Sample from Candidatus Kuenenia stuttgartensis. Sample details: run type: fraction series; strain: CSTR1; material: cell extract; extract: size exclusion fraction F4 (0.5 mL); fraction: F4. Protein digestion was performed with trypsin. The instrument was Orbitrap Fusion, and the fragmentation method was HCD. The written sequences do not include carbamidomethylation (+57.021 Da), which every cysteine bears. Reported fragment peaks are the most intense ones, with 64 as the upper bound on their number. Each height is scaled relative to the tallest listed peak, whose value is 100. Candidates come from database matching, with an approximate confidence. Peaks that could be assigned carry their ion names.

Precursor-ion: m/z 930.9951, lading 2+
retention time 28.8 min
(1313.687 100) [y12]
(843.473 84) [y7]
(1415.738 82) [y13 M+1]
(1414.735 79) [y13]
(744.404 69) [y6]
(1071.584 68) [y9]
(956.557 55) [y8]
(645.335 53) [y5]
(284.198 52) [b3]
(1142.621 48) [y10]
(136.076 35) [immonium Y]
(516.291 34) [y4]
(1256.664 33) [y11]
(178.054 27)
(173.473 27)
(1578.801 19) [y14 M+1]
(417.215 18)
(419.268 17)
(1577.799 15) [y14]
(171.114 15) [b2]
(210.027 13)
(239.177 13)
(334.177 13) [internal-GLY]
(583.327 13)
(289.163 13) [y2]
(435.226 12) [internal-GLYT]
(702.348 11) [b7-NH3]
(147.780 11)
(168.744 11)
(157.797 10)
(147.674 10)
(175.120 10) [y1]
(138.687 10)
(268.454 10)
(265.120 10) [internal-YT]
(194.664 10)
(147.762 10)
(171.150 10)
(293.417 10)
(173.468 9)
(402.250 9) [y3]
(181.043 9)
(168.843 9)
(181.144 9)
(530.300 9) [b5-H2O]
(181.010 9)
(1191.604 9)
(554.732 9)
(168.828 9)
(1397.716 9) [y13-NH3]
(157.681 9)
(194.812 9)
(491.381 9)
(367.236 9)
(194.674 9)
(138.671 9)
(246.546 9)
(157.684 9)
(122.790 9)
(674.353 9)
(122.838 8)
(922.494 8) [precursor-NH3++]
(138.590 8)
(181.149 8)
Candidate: IGLYTGNADIVVENLNR (0.99)
Modified residues: none; Formula: C81H133N23O27; Share of listed intensity explained: 70%; Bond coverage: 15 of 16; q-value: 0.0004; Neutral mass: 1859.976 Da